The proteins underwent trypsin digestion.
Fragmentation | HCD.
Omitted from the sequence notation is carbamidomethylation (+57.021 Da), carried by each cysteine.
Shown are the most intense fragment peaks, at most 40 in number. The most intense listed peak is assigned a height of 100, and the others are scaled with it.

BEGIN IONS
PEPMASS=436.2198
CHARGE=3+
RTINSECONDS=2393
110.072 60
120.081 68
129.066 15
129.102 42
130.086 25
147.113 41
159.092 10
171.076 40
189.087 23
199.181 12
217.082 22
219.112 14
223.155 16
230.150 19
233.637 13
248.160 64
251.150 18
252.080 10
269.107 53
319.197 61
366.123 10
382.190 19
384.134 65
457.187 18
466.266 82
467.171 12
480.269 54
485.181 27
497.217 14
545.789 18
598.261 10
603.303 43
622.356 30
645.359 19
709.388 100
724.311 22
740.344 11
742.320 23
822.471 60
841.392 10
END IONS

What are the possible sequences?
TDMHISGVFATK
Estimated probability: 99%

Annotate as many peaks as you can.
| m/z | ion |
|---|---|
| 147.113 | y_1 |
| 248.160 | y_2 |
| 319.197 | y_3 |
| 466.266 | y_4 |
| 233.637 | y_4(2+) |
| 622.356 | y_6 |
| 709.388 | y_7 |
| 822.471 | y_8 |
| 480.269 | y_9(2+) |
| 545.789 | y_10(2+) |
| 603.303 | y_11(2+) |
| 217.082 | b_2 |
| 485.181 | b_4 |
| 598.261 | b_5 |
| 742.320 | b_7 |
| 841.392 | b_8 |
| 129.102 | y_1-H2O |
| 130.086 | y_1-NH3 |
| 230.150 | y_2-H2O |
| 467.171 | b_4-H2O |
| 724.311 | b_7-H2O |
| 189.087 | a_2 |
| 457.187 | a_4 |
| 219.112 | FA internal |
| 223.155 | HI-CO internal |
| 251.150 | HI internal |
| 269.107 | MH internal |
| 382.190 | MHI internal |
| 384.134 | DMH internal |
| 497.217 | DMHI internal |
| 110.072 | imm(H) |
| 120.081 | imm(F) |

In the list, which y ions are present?
y1, y2, y3, y4, y6, y7, y8, y9, y10 and y11.

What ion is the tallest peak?
Peak m/z 709.388 -> y_7: the last 7 residues (SGVFATK), charge 1+.

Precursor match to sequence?
The deviation from the calculated m/z of 436.2202 is -0.9 ppm.